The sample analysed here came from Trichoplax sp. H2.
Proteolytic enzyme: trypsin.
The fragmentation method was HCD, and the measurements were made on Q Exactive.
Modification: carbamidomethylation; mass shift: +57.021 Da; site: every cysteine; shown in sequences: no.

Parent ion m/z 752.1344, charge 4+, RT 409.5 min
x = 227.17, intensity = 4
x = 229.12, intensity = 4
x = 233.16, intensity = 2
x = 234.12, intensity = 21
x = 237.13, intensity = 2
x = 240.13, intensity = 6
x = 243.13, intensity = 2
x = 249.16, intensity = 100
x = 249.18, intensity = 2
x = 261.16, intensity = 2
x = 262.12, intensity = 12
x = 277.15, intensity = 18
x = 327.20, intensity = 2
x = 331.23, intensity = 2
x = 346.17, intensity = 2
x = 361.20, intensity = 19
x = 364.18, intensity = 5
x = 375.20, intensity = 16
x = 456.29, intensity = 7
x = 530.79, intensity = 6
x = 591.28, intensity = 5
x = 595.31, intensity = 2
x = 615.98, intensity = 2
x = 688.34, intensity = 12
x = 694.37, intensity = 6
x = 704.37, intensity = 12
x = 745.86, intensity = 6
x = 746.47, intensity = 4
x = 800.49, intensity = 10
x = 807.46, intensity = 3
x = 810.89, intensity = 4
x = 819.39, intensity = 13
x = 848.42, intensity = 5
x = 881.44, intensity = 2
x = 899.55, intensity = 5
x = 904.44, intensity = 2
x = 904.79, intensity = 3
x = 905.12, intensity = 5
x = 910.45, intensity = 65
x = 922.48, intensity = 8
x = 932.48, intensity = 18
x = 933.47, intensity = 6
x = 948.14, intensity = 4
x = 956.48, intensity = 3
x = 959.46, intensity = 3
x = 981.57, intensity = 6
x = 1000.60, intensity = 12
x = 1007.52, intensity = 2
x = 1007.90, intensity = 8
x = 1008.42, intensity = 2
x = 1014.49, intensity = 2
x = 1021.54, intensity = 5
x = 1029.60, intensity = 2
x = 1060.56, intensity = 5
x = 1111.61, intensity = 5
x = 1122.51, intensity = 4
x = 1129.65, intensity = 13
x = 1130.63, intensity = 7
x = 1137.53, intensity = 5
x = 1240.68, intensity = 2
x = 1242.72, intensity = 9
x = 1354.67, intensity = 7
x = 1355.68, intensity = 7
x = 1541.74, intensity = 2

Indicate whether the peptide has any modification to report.
No, nothing to report.

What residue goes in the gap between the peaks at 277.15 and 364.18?
The distance between the peaks is 87.03, which fits the residue mass of serine (S), 87.03.

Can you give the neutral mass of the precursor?
First m/z − 1.00728, then × 4: 3004.508 Da.

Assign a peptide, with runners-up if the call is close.
1. YISVLRPSLLDEEDGEEKIDLTEWR (confidence 0.99)

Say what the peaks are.
ion	m/z
LL internal	227.17
LD internal	229.12
a_2	249.16
b_2	277.15
b_3-H2O	346.17
y_2	361.20
b_3	364.18
SVLR internal	456.29
y_8++	530.79
y_4	591.28
y_9++	595.31
y_11++	688.34
y_5	704.37
y_12++	745.86
y_6	819.39
y_21+++	848.42
y_22+++	881.44
y_23+++	910.45
y_7	932.48
y_24+++	948.14
b_9	1029.60
y_8	1060.56
y_19++	1137.53
b_11-NH3	1240.68

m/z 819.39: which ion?
What appears at m/z 819.39 is y_6, namely the last 6 residues (DLTEWR), charge 1+.

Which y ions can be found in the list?
y2, y4, y5, y6, y7, y8, y9, y11, y12, y19, y21, y22, y23 and y24.

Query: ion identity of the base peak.
The peak at m/z 249.16 belongs to a_2, i.e. the first 2 residues (YI), charge 1+, minus CO.

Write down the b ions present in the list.
b2, b3 and b9.